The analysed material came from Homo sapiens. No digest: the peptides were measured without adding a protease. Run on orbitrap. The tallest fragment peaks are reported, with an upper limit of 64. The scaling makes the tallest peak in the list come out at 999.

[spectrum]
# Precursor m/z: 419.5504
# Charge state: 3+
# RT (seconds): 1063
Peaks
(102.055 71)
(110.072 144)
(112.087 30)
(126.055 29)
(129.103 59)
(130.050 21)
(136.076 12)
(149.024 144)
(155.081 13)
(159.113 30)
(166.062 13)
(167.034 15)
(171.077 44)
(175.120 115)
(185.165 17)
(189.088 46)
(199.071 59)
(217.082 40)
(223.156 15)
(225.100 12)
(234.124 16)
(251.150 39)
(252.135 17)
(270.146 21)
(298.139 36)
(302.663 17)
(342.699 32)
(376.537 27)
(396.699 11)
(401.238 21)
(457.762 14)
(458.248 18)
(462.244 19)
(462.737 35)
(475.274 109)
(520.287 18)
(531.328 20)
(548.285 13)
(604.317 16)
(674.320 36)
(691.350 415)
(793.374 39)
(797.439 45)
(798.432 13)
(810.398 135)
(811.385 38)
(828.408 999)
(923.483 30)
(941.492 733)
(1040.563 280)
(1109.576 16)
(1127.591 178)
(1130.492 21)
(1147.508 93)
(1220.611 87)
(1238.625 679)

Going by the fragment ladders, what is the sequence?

The 3+ precursor ion, m/z 419.5504, has neutral mass 1255.629 Da.

y series from the C-terminal end, starting value H2O + H+ (19.018):
y1 175.120: +156.102 = R
y? 475.274: +300.154 = an open gap
y? 604.317: +129.043 = E
y? 691.350: +87.033 = S
y? 828.408: +137.058 = H
y? 941.492: +113.084 = L/I
y? 1040.563: +99.071 = V
y? 1127.591: +87.028 = S
Last y -> MH+ (whole peptide): 129.05 = E

That gives ESVLHSE[300.154 Da]R; these steps do not settle the rest. Any L could be I.

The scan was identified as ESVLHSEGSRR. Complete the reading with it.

300.154 = GSR (calculated 300.155)
Whole peptide: calculated 1255.627 Da, measured 1255.629.

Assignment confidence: 99%
Fragment matches: y1 175.120; y4 475.274; y5 604.317; y5^2 302.663; y6 691.350; y7 828.408; y8 941.492; y9 1040.563; y10 1127.591; y10^3 376.537; b2 217.082; y4-NH3 458.248; y6-NH3 674.320; y7-H2O 810.398; y7-NH3 811.385; y8-H2O 923.483; y8-H2O^2 462.244; y8-NH3^2 462.737; y10-H2O 1109.576; b2-H2O 199.071; b3-H2O 298.139; b5-H2O 548.285; a1 102.055; a2 189.088; internal-LH-CO 223.156; internal-HS 225.100; internal-LH 251.150; imm H 110.072; imm R-NH3 112.087